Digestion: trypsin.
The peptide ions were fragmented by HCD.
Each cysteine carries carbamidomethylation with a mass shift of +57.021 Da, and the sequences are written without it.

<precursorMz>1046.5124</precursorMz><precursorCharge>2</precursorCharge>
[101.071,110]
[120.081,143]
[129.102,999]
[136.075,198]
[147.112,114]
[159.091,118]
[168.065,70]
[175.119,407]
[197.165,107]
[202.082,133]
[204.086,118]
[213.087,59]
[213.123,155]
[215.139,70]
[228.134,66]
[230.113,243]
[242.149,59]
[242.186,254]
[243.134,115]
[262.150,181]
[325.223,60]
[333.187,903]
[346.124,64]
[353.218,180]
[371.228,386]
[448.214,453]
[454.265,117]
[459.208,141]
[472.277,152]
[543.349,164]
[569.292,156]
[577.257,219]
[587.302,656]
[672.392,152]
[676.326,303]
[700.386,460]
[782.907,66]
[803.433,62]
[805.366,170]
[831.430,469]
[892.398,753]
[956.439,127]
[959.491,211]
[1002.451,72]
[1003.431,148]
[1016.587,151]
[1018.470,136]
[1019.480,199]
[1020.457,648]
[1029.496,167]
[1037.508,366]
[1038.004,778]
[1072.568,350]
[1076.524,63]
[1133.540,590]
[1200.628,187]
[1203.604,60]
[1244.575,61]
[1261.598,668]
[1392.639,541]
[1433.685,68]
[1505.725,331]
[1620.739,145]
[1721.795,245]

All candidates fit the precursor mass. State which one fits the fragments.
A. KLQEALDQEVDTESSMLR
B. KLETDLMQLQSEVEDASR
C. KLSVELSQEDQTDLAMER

Answer: B

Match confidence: 99%
Annotated peaks: Imm-Q = 101.071, y1 = 175.119, internal-LE-CO = 215.139, internal-QL = 242.149, b2 = 242.186, internal-LE = 243.134, y2 = 262.150, y3 = 333.187, internal-ETD = 346.124, b3-H2O = 353.218, b3 = 371.228, y4 = 448.214, b4-H2O = 454.265, internal-LETD = 459.208, b4 = 472.277, b5-H2O = 569.292, y5 = 577.257, b5 = 587.302, a6 = 672.392, y6 = 676.326, b6 = 700.386, a7 = 803.433, y7 = 805.366, b7 = 831.430, y8 = 892.398, b8 = 959.491, y9-H2O = 1002.451, y9-NH3 = 1003.431, y9 = 1020.457, prec-H2O^2 = 1037.508, prec-NH3^2 = 1038.004, b9 = 1072.568, y10 = 1133.540, b10 = 1200.628, y11-NH3 = 1244.575, y11 = 1261.598, y12 = 1392.639, y13 = 1505.725, y14 = 1620.739, y15 = 1721.795